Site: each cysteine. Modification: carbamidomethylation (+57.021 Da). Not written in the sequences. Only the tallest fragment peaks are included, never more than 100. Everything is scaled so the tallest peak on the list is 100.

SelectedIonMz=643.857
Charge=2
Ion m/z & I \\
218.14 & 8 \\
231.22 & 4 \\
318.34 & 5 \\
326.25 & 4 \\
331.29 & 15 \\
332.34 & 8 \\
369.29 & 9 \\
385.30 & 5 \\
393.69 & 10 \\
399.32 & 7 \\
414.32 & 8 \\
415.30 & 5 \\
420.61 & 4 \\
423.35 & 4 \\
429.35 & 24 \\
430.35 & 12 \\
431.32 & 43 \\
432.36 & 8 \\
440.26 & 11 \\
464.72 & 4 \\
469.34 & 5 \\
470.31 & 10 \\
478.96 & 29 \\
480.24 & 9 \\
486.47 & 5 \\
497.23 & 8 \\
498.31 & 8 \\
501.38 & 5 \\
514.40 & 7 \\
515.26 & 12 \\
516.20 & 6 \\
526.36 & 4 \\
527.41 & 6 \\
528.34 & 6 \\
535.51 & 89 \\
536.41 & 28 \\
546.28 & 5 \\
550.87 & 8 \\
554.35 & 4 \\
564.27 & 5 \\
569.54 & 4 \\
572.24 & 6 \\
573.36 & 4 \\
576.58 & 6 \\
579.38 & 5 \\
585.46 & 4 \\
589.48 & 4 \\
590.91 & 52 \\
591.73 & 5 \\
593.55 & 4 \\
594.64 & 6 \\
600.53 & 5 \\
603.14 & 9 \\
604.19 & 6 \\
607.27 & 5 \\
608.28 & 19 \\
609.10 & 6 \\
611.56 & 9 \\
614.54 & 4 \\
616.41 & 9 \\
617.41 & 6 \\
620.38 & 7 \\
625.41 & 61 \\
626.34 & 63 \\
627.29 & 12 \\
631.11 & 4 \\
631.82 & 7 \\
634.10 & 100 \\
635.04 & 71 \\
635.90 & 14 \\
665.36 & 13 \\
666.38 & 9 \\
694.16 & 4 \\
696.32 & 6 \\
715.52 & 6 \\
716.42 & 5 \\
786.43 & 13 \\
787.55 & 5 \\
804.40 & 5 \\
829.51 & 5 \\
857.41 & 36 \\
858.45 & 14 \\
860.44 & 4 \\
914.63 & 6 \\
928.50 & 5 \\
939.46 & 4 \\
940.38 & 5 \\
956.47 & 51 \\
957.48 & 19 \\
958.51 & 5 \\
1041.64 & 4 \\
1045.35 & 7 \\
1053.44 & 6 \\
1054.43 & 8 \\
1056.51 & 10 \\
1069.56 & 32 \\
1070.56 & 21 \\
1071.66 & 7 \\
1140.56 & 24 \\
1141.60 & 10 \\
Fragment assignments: 218.14 = y2, 331.29 = y3, 393.69 = b7++, 429.35 = b8++, 478.96 = b9++, 501.38 = y5, 535.51 = b10++, 554.35 = y6-H2O, 616.41 = b5, 786.43 = b7, 787.55 = b7 isotope, 857.41 = b8, 858.45 = b8 isotope, 914.63 = y9, 928.50 = a9, 939.46 = b9-NH3, 956.47 = b9, 957.48 = b9 isotope, 1069.56 = b10, 1070.56 = b10 isotope, 1140.56 = b11, 1141.60 = b11 isotope
First choice: RSENEVAAVLAK
Posterior probability: 0.99
Modifications: none
Calculated monoisotopic mass: 1285.6990 Da
Cleavages seen: 7 of 11
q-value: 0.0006
Neutral mass: 1285.699 Da

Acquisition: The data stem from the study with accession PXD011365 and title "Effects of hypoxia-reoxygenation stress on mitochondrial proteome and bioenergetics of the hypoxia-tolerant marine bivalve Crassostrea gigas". The sample under study is from Magallana gigas. Sample conditions: material: gill mitochondria; extract: phosphoprotein-enriched mitochondrial proteins. The peptides result from digestion with trypsin. Fragments were measured at unit resolution, so match them within 0.5 m/z.